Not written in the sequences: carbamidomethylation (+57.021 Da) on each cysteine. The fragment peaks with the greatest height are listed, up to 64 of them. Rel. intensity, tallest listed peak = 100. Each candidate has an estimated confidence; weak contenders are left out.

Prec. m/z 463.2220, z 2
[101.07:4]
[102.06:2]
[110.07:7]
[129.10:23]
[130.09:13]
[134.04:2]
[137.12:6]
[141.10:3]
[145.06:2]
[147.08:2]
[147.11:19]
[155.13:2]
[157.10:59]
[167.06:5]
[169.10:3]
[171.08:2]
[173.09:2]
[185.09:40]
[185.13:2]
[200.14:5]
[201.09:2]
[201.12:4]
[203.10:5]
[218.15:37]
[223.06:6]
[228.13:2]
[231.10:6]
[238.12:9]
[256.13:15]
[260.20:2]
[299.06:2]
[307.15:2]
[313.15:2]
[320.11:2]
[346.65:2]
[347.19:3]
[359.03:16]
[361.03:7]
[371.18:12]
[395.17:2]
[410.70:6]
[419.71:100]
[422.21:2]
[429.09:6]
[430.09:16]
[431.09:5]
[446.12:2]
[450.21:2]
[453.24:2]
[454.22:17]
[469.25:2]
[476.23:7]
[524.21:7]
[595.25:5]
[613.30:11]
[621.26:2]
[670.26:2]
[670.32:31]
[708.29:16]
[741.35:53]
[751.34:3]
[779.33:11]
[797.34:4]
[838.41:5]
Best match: SPAGHEEAK
Estimated confidence: secure, 99%
Next best: none
Chemical formula: C38H60N12O15
Precursor error: -0.7 ppm
Bond coverage: 8 of 8
Order not shown by the fragments: none
Peak labels: E immonium (102.06) | H immonium (110.07) | y1-H2O (129.10) | y1-NH3 (130.09) | internal-PA-CO (141.10) | y1 (147.11) | a2 (157.10) | internal-PA (169.10) | internal-EA-CO (173.09) | b2 (185.09) | y2-H2O (200.14) | internal-EA (201.09) | y2-NH3 (201.12) | y2 (218.15) | a3 (228.13) | b3-H2O (238.12) | b3 (256.13) | y5^2 (307.15) | b4 (313.15) | y3 (347.19) | y7^2 (371.18) | internal-AGHE (395.17) | y8-H2O^2 (410.70) | y8^2 (419.71) | a5 (422.21) | b5 (450.21) | precursor-H2O^2 (454.22) | y4 (476.23) | y5 (613.30) | internal-PAGHEE (621.26) | y6 (670.32) | b7 (708.29) | y7 (741.35) | a8 (751.34) | b8 (779.33) | y8 (838.41)

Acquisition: Derived from Homo sapiens. Recorded for this sample: material: cells; strain: 143B.TK- and its rho0 derivative (mixed); method: SILAC labelling, Q Exactive; silac mix: rho0 cells versus parental 143B.TK- cells. Acquired with HCD fragmentation.